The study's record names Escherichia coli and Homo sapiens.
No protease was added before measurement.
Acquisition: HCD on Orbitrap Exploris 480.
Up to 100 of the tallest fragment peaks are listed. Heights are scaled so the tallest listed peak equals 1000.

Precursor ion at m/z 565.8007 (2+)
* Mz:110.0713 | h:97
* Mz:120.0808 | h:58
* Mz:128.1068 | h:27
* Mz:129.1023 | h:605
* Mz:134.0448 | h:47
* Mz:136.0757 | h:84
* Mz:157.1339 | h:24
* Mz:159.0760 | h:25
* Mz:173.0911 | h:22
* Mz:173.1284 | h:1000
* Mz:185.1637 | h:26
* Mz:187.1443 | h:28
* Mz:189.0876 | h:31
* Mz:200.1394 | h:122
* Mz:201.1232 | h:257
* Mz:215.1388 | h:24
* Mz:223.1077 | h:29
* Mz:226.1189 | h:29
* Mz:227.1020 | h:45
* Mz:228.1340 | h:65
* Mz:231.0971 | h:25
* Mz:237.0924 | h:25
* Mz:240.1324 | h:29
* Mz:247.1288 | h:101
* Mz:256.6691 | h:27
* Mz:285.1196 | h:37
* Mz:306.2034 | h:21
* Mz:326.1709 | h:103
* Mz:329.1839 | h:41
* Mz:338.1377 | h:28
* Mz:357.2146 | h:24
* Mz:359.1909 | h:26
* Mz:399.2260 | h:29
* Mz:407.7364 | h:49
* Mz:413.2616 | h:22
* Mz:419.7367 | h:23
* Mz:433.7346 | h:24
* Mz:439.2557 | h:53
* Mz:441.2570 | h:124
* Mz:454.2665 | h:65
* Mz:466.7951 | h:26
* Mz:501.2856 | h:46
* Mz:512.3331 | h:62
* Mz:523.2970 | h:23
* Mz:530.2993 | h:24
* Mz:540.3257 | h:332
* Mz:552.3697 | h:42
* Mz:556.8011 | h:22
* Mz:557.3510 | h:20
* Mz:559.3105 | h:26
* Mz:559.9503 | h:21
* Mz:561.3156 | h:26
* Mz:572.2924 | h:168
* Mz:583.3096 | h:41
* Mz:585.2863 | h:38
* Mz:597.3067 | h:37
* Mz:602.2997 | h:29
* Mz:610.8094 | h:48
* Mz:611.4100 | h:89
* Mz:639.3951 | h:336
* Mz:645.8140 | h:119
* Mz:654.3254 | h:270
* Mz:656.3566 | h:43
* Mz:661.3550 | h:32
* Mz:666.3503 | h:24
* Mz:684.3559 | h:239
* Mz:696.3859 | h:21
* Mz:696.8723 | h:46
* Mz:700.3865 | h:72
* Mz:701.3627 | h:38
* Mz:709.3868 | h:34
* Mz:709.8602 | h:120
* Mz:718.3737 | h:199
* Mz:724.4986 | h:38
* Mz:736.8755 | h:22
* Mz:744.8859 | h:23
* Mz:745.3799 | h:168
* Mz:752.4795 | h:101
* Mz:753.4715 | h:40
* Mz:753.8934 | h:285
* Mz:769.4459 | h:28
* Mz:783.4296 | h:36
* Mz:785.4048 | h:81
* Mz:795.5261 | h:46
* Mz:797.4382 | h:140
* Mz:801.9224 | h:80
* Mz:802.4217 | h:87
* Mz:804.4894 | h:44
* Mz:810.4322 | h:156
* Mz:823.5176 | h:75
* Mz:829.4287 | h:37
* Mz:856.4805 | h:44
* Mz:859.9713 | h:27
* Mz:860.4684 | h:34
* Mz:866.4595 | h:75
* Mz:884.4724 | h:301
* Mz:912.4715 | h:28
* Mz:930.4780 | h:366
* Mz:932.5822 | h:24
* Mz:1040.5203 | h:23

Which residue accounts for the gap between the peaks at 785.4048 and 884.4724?
Observed difference: 99.0676. Matching residue: valine (V). Residue mass: 99.0684.

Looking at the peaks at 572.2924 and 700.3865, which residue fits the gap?
A difference of 128.0941 is observed; it matches lysine (K), residue mass 128.0950.

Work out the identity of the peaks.
m/z 134.0448: y1 +D
m/z 247.1288: y2 +I
m/z 572.2924: y5 +PEV
m/z 700.3865: y6 +K
m/z 829.4287: y7 +E
m/z 930.4780: y8 +T
m/z 201.1232: b2 +TV
m/z 559.3105: b5 +TEK
m/z 656.3566: b6 +P
m/z 785.4048: b7 +E
m/z 884.4724: b8 +V
m/z 912.4715: y8-H2O
m/z 866.4595: b8-H2O
m/z 433.7346: b8-H2O++
m/z 173.1284: a2
m/z 856.4805: a8
m/z 556.8011: precursor-H2O++
m/z 326.1709: int PEV
m/z 359.1909: int TEK
m/z 439.2557: int PEVI
m/z 454.2665: int KPEV

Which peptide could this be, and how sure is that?
TVTEKPEVID (confidence 99%)
Probably co-isolated: QRGVVVLAKSYNEQRIRQN [z=4] - b4 441.2570, b5 540.3257, b6 639.3951, b7 752.4795, b8 823.5176